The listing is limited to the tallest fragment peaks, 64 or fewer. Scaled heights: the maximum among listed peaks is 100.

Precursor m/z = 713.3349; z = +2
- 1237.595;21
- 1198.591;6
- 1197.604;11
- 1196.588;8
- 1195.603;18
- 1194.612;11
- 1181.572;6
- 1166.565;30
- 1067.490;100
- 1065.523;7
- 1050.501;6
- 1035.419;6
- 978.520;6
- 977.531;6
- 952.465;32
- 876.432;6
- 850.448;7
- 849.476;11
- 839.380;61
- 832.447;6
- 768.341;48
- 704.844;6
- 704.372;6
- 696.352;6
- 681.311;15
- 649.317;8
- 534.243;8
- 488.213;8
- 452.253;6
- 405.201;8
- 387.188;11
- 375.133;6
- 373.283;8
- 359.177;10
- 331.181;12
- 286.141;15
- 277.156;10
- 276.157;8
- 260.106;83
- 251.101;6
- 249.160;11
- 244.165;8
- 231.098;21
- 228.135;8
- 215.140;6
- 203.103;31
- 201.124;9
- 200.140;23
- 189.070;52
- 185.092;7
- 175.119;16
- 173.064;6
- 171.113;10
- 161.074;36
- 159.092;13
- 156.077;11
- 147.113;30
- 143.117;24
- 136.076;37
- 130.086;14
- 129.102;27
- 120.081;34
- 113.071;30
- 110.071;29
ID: GMAVDLASFEEEK
Conf.: 99%
PTMs: none; Chemical formula: C61H96N14O23S; Calculated mass: 1424.6493 Da; Explained intensity: 60%; Backbone bonds with an ion: 11 of 12; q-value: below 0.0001; Protein's organism: Scophthalmus maximus
What each peak is: 1067.490 (y9); 260.106 (b3); 839.380 (y7); 189.070 (b2); 768.341 (y6); 161.074 (a2); 120.081 (imm(F)); 952.465 (y8); 1166.565 (y10); 147.113 (y1); 129.102 (y1-18); 143.117 (internal AV-28); 1237.595 (y11); 681.311 (y5); 286.141 (internal AVD); 130.086 (y1-17); 331.181 (a4); 387.188 (y3-18); 171.113 (internal AV); 359.177 (b4); 534.243 (y4); 405.201 (y3); 276.157 (y2)

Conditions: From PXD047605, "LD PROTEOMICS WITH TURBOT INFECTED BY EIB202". The specimen is from Scophthalmus maximus. Sample conditions: material: liver lipid droplets; time: 48 hours post-injection; treatment: PBS injection (control). Digestion: trypsin. The fragmentation method was HCD, and the measurements were made on Q Exactive HF.